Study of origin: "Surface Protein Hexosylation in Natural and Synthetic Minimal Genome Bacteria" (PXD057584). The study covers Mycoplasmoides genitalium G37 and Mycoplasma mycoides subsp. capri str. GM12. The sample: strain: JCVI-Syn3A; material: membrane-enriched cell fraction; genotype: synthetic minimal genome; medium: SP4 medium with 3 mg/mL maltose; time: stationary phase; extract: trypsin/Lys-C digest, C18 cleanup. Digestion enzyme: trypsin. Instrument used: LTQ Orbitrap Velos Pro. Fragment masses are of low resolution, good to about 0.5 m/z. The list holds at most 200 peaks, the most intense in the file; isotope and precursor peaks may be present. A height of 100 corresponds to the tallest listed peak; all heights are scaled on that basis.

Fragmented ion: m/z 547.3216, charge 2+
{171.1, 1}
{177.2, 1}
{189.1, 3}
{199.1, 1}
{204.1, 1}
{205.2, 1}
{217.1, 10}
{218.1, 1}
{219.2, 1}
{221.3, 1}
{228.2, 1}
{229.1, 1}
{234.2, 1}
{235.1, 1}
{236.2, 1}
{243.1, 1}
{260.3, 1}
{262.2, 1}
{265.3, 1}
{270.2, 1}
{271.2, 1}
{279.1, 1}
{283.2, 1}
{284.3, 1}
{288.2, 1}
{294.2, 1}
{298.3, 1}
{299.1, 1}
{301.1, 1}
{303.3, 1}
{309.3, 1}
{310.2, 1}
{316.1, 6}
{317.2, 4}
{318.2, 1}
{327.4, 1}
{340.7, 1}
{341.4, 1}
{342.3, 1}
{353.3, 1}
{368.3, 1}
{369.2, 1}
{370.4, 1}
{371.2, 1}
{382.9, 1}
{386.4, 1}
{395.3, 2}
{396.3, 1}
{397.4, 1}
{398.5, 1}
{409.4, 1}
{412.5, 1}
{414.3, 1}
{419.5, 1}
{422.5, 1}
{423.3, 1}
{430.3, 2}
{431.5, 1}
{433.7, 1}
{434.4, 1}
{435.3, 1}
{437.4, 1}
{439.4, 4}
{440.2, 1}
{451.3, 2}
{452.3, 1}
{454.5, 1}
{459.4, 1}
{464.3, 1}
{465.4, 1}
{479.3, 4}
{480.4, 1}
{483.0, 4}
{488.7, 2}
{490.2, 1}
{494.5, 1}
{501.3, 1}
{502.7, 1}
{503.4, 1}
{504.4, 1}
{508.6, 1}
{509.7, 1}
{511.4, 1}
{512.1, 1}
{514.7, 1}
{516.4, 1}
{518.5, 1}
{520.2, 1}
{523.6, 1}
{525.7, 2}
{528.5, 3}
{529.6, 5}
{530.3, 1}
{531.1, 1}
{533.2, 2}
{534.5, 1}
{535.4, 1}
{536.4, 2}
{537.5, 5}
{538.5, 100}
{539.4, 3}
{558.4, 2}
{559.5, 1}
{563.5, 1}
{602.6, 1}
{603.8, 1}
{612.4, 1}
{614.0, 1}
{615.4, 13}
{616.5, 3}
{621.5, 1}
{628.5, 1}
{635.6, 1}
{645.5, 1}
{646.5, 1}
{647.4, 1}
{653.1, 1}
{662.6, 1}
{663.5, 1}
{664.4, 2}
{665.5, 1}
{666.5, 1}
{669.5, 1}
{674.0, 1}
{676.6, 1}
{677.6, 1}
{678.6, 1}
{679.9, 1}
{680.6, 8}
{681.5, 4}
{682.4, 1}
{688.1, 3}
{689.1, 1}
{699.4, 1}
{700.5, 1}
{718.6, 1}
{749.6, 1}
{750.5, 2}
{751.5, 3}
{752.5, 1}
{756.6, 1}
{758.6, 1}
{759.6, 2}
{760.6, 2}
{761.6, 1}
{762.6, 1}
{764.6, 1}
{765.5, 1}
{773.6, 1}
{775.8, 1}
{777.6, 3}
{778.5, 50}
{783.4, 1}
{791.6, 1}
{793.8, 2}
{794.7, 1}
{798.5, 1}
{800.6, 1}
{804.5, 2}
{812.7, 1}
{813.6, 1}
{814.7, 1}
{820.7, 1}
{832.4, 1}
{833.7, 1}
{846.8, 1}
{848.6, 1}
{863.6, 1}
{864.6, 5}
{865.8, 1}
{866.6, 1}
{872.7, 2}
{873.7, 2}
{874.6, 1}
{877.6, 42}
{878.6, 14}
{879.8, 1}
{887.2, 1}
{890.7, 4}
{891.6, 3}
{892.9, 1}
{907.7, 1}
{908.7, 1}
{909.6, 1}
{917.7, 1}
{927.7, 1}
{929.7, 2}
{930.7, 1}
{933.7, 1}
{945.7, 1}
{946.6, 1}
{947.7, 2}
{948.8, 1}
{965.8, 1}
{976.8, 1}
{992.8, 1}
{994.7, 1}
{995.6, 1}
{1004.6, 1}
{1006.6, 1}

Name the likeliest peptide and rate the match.
1. EGNIHLIIGK (99%)

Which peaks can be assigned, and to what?
y(4) 430.3, y(6) 680.6, y(9)^2+ 483.0, b(7) 777.6, b(7)-H2O 759.6, b(8)-NH3 873.7, parent-H2O^2+ 538.5, y(4) isotope 431.5, y(6) isotope 681.5, b(8)-NH3 isotope 874.6

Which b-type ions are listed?
b7.

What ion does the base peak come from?
That peak, m/z 538.5, is parent-H2O^2+: the whole peptide after loss of water.